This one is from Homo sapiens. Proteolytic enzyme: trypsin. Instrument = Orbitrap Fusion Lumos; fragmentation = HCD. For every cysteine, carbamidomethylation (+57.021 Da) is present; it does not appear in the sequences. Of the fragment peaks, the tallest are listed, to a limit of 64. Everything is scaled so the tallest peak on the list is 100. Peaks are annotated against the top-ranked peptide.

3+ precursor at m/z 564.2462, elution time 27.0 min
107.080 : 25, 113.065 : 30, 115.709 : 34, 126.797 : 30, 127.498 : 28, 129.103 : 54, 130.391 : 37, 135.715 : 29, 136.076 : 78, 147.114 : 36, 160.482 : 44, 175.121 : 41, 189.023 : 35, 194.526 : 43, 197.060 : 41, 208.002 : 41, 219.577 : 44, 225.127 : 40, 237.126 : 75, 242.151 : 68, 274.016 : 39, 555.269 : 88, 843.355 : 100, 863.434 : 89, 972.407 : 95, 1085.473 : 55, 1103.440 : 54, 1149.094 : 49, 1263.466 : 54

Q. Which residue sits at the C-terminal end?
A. Arginine (R)

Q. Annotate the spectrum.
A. 175.12 = y1 | 225.13 = b2-NH3 | 242.15 = b2 | 555.27 = y5 | 843.36 = y7 | 972.41 = y8 | 1103.44 = y9 | 1263.47 = y10

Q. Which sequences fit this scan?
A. IQSVCMECQGHGER
Certainty: almost certain, 99%

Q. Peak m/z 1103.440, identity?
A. The ion at m/z 1103.440 is y9, corresponding to the last 9 residues (MECQGHGER), charge 1+.

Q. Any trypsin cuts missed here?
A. Zero missed sites.